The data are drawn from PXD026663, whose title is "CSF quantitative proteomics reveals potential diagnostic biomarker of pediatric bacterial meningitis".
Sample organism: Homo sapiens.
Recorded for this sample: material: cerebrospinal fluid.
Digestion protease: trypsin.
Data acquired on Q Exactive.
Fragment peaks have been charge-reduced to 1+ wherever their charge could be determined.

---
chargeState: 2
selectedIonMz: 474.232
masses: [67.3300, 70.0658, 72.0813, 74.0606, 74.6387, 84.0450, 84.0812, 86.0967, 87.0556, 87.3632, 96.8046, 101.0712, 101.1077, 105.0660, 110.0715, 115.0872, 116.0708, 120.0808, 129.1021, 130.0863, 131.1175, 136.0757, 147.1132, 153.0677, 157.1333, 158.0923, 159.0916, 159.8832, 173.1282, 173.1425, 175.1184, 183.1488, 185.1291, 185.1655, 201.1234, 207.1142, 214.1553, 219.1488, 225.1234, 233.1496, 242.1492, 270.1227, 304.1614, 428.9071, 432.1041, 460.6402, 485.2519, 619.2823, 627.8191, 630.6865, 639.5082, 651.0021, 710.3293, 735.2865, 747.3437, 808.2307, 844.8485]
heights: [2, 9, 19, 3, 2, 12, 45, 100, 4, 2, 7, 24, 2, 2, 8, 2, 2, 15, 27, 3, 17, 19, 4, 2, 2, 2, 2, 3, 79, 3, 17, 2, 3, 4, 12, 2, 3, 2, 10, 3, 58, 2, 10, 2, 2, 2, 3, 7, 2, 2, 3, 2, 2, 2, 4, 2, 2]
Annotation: y1 +R at 175.12 | y2 +E at 304.16 | y4 +WE at 619.28 | y5 +Q at 747.34 | b2 +SI at 201.12 | y1-NH3 at 158.09 | a2 at 173.13 | imm E-H2O at 84.05 | imm L/I at 86.10 | imm Q at 101.07 | imm W at 159.09
Shortlist: {"SIQWEER": "40%", "none of these": "60%"}
Neutral mass: 946.449 Da